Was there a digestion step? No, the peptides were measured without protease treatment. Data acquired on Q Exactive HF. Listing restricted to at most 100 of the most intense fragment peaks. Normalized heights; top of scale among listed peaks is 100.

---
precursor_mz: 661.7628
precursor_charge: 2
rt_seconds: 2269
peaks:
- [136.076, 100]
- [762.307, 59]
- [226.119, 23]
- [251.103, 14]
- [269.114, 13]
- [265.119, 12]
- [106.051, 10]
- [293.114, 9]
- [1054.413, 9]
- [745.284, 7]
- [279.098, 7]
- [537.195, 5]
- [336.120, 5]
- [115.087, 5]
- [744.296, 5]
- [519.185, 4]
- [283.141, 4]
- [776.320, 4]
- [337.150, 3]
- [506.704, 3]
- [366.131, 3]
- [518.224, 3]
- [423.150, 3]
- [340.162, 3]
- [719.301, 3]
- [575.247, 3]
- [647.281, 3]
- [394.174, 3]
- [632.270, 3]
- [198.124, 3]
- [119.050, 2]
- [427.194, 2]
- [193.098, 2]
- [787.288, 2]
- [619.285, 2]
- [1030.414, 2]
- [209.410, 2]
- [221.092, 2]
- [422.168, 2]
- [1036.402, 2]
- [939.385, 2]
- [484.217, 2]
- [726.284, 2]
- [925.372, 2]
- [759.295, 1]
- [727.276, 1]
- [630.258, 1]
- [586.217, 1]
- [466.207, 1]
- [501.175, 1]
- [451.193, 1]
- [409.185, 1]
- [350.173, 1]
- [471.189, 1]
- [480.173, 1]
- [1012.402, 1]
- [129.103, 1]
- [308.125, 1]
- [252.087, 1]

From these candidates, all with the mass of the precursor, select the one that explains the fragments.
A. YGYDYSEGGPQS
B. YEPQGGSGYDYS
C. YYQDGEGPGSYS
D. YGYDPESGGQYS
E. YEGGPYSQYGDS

It is B, YEPQGGSGYDYS.

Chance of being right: 99%
Labelled peaks: 106.051: y1; 136.076: imm. Y; 193.098: int(GY-CO); 198.124: int(PQ-CO); 221.092: int(GY); 226.119: int(PQ); 251.103: y2-H2O; 265.119: a2; 269.114: y2; 279.098: int(YD); 283.141: int(PQG); 293.114: b2; 308.125: int(SGY); 336.120: int(GYD); 340.162: int(PQGG); 366.131: y3-H2O; 423.150: int(SGYD); 427.194: int(PQGGS); 484.217: int(PQGGSG); 518.224: b4; 575.247: b5; 586.217: y5-H2O; 632.270: b6; 719.301: b7; 759.295: b8-NH3; 776.320: b8; 787.288: y8-H2O; 939.385: b9; 1012.402: y10-H2O; 1030.414: y10; 1036.402: b10-H2O; 1054.413: b10